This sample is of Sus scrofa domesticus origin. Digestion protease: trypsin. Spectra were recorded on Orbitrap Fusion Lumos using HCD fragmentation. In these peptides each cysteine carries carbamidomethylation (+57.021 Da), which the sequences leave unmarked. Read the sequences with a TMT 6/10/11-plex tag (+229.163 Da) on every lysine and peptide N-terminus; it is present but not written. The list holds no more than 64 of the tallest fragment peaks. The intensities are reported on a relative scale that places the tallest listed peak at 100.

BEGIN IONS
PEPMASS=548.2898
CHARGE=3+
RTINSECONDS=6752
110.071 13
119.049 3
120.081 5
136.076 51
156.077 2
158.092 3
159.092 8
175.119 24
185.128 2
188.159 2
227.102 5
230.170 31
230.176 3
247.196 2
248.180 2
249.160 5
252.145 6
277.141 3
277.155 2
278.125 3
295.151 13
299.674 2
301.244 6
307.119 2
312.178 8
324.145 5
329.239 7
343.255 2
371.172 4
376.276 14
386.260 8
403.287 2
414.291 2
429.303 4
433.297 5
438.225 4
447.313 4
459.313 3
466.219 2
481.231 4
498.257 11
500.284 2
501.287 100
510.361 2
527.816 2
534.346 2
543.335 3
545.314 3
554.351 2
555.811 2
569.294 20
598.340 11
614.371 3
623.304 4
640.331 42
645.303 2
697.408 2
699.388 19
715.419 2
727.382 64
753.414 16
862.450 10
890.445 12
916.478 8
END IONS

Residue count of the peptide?
Length: 12 residues.

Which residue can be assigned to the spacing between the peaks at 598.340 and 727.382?
The distance between the peaks is 129.042, which fits the residue mass of glutamate (E), 129.043.

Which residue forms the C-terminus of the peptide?
Residue: arginine (R).

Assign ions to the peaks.
175.119 is y1; 312.178 is y2; 498.257 is y3; 569.294 is y4; 640.331 is y5; 753.414 is y6; 916.478 is y7; 329.239 is b1; 386.260 is b2; 501.287 is b3; 598.340 is b4; 727.382 is b5; 890.445 is b6; 158.092 is y1-NH3; 295.151 is y2-NH3; 481.231 is y3-NH3; 623.304 is y5-NH3; 301.244 is a1; 699.388 is a5; 862.450 is a6; 185.128 is int. LA; 227.102 is int. PE; 249.160 is int. YL-CO; 277.155 is int. YL; 324.145 is int. WH; 466.219 is int. AAWH; 110.071 is immonium H; 136.076 is immonium Y; 159.092 is immonium W; 230.170 is intact tag

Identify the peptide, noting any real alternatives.
VGDPEYLAAWHR, 99%

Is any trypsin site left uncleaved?
Zero missed sites.

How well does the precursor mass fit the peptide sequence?
Computed m/z 548.2895, giving +0.6 ppm error.

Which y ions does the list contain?
y1, y2, y3, y4, y5, y6 and y7.

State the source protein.
Protein deacetylase HDAC6 (HDAC6, A0A8D0XL49), residues 751 to 762 (not unique: other genes encoding it, 1).